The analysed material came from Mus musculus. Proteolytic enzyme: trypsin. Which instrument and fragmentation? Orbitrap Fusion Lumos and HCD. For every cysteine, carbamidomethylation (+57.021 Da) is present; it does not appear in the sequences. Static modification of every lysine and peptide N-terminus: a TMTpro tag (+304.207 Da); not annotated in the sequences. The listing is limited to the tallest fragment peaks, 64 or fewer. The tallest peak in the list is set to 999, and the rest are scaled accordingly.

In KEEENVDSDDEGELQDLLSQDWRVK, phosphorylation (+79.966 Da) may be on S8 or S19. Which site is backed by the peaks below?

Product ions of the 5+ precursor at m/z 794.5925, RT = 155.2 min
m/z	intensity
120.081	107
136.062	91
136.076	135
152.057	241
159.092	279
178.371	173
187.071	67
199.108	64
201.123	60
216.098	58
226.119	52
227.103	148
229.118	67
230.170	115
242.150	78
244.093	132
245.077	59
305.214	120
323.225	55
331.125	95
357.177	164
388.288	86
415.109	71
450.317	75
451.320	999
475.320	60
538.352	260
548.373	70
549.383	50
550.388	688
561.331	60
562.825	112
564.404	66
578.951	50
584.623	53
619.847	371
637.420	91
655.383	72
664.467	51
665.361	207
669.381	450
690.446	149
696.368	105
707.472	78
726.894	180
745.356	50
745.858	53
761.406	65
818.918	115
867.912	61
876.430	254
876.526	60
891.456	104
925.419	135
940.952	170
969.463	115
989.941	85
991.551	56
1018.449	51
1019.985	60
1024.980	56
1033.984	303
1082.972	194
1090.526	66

The site that agrees with b10++ at 925.419, b11++ at 989.941 and b13++ at 1082.972 is S8 and not S19. The peptide is KEEENVDS[Phospho]DDEGELQDLLSQDWRVK; the site is S8.

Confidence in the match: very likely
Fragment assignments:
159.092  Imm-W
187.071  EG internal
201.123  LS internal
216.098  SQ internal
229.118  DL internal
242.150  LQ internal
244.093  EN internal
245.077  DE internal
305.214  cleaved tag
331.125  SQD internal
357.177  LQD internal
451.320  y1
550.388  y2
562.825  b4++
619.847  b5++
669.381  b6++
726.894  b7++
761.406  b8-H3PO4++
818.918  b9-H3PO4++
867.912  b9++
876.430  b10-H3PO4++
925.419  b10++
940.952  b11-H3PO4++
969.463  b12-H3PO4++
989.941  b11++
1018.449  b12++
1033.984  b13-H3PO4++
1082.972  b13++
1090.526  b14-H3PO4++